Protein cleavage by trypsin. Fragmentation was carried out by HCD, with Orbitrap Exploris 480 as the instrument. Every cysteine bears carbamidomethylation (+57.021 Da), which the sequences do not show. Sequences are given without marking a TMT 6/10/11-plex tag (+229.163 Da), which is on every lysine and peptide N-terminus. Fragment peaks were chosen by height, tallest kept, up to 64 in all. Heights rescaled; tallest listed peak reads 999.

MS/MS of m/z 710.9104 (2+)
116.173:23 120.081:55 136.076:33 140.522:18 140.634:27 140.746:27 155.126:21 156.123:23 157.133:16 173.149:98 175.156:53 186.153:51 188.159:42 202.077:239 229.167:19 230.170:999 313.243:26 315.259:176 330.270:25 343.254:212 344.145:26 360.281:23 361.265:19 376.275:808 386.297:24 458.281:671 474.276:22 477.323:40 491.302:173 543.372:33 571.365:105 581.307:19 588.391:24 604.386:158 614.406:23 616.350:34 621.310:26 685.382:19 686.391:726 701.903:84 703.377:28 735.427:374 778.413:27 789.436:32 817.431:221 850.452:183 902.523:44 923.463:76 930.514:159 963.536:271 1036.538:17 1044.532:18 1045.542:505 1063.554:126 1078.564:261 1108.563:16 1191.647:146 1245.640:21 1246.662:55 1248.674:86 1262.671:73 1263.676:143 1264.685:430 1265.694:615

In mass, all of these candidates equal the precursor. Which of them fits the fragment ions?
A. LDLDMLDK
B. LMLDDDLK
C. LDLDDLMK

Answer: A (LDLDMLDK).

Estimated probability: 99%
Marked peaks:
- 376.275: y1
- 491.302: y2
- 604.386: y3
- 735.427: y4
- 850.452: y5
- 963.536: y6
- 1078.564: y7
- 343.254: b1
- 458.281: b2
- 571.365: b3
- 686.391: b4
- 817.431: b5
- 930.514: b6
- 1045.542: b7
- 474.276: y2-NH3
- 315.259: a1
- 543.372: a3
- 789.436: a5
- 902.523: a6
- 701.903: precursor-H2O 2+
- 344.145: DLD internal
- 230.170: whole tag